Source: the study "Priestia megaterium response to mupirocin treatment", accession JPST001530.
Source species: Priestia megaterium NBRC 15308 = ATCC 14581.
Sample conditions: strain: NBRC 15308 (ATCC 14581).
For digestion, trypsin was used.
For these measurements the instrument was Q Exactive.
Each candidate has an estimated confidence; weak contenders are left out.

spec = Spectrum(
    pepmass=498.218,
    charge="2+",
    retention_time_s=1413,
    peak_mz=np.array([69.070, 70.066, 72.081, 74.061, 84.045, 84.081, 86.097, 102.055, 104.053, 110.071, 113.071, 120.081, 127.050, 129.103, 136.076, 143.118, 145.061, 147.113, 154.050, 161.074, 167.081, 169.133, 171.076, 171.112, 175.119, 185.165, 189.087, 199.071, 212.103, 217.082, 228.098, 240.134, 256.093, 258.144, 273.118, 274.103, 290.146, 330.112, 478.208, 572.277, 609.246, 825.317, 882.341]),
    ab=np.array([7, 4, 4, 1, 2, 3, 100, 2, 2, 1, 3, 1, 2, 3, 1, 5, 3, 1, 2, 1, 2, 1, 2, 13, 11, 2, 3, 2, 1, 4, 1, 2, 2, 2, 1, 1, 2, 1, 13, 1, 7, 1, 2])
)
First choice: IGSEMGMDR
Match probability: 99%
Chemical formula: C38H66N12O15S2
Explained intensity: 80%
Protein's organism: Priestia megaterium
Peaks accounted for:
84.045 imm. E-H2O
86.097 imm. L/I
102.055 imm. E
104.053 imm. M
127.050 int GS-H2O
143.118 a2
145.061 int GS
171.112 b2
175.119 y1
189.087 int SE-CO
199.071 int SE-H2O
217.082 int SE
240.134 b3-H2O
256.093 int GSE-H2O
258.144 b3
273.118 y2-NH3
274.103 int GSE
290.146 y2
478.208 y4
609.246 y5
825.317 y7
882.341 y8